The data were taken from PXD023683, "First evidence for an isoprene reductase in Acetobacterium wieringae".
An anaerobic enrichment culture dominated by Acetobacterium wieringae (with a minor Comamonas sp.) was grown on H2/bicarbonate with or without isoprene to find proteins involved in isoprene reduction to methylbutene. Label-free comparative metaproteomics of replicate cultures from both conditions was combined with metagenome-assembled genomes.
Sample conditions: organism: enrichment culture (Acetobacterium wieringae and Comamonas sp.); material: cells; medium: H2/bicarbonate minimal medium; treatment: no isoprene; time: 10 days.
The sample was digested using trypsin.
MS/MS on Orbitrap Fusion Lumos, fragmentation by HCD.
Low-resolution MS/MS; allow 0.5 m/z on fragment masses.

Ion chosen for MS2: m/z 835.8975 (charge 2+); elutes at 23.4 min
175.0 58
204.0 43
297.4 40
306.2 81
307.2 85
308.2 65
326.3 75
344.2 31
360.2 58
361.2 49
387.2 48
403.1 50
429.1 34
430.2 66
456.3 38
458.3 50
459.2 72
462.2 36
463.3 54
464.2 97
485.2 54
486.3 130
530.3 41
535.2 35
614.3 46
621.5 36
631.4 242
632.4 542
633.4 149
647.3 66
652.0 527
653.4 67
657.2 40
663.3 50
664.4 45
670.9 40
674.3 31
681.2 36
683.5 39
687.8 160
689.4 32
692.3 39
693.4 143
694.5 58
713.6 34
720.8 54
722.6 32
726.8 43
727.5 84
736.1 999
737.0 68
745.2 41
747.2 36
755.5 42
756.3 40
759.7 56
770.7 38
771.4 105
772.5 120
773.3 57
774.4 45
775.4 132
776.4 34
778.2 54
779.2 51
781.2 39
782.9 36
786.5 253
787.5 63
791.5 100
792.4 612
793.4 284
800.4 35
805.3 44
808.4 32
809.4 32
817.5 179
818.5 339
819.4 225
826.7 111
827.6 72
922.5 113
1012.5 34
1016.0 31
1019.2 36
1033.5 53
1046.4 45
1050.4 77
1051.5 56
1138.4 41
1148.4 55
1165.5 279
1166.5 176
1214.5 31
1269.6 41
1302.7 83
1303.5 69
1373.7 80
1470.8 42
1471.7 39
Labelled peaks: y1 +R (175.0), y3 +GQ (360.2), y4 +V (459.2), y5 +A (530.3), y6 +Y (693.4), y7 +D (808.4), y8 +N (922.5), y9 +Q (1050.4), y10 +D (1165.5), y11 +H (1302.7), y11++ (652.0), y12 +A (1373.7), y12++ (687.8), y13 +P (1470.8), y13++ (736.1), y14++ +T (786.5), b6 (621.5), y7-NH3 (791.5), y9-NH3 (1033.5), y10-NH3 (1148.4), prec-H2O++ (826.7), y6 13C (694.5), y9 13C (1051.5), y10 13C (1166.5), y11 13C (1303.5), y13 13C (1471.7)
Proposed sequence: VTPAHDQNDYAVGQR
Estimated confidence: almost certain
Theoretical neutral mass: 1669.7808 Da
Explained intensity: 39%
Cleavages seen: 13 of 14
Stretches of unproven order: G13-Q14